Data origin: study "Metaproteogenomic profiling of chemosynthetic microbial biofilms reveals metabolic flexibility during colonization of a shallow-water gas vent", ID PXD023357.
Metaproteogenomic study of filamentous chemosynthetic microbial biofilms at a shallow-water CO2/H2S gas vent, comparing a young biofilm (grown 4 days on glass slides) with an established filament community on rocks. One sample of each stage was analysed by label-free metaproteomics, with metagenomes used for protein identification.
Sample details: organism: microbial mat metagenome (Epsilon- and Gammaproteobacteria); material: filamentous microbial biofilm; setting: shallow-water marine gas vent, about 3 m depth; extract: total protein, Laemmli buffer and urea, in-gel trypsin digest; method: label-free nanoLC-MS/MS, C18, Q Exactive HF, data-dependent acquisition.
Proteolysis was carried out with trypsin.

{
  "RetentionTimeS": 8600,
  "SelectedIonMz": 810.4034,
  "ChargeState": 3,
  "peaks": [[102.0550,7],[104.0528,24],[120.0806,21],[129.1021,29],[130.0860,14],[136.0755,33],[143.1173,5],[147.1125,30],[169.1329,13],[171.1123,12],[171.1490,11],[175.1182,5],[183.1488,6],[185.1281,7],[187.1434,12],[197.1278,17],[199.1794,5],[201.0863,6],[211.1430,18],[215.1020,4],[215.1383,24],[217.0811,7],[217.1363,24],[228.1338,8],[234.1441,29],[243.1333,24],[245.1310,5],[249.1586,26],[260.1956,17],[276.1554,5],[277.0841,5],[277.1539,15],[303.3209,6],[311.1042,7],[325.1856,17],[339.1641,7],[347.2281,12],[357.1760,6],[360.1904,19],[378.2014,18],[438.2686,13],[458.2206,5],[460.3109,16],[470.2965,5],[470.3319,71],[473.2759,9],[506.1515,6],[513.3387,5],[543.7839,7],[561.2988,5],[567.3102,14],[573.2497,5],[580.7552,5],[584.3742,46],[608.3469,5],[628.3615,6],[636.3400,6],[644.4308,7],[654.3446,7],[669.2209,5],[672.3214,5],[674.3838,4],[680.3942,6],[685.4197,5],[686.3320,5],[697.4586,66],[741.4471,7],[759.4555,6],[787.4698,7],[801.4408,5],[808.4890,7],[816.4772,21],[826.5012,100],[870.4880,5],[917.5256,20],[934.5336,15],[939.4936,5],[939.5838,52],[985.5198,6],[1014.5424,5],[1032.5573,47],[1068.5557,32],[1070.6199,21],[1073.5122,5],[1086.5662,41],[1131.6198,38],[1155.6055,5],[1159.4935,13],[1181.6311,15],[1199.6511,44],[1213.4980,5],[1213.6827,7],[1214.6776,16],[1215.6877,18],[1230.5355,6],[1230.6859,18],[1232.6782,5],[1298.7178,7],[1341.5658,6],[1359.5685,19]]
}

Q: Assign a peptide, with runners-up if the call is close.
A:
#1 LYTLYM[+15.9949]ENDAEMIEINPLIK (secure, 99%)

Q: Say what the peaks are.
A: 102.0550 E immonium; 104.0528 M immonium; 129.1021 y1-H2O; 130.0860 y1-NH3; 136.0755 Y immonium; 147.1125 y1; 183.1488 internal PL-CO; 187.1434 y3++; 197.1278 internal TL-H2O; 201.0863 internal AE; 211.1430 internal PL; 215.1383 internal TL; 217.1363 internal MI-CO; 228.1338 internal IN; 243.1333 internal IE; 245.1310 internal MI; 249.1586 a2; 260.1956 y2; 277.0841 internal M[+15.9949]E; 277.1539 b2; 311.1042 internal YM[+15.9949]; 325.1856 internal INP; 339.1641 internal EIN-H2O; 357.1760 internal EIN; 360.1904 b3-H2O; 378.2014 b3; 438.2686 internal INPL; 470.2965 y8++; 470.3319 y4; 473.2759 b4-H2O; 506.1515 internal M[+15.9949]END; 584.3742 y5; 636.3400 b5-H2O; 654.3446 b5; 697.4586 y6; 808.4890 y7-H2O; 826.5012 y7; 939.5838 y8; 1070.6199 y9; 1159.4935 b9; 1213.4980 b10-NH3; 1230.5355 b10; 1341.5658 b11-H2O; 1359.5685 b11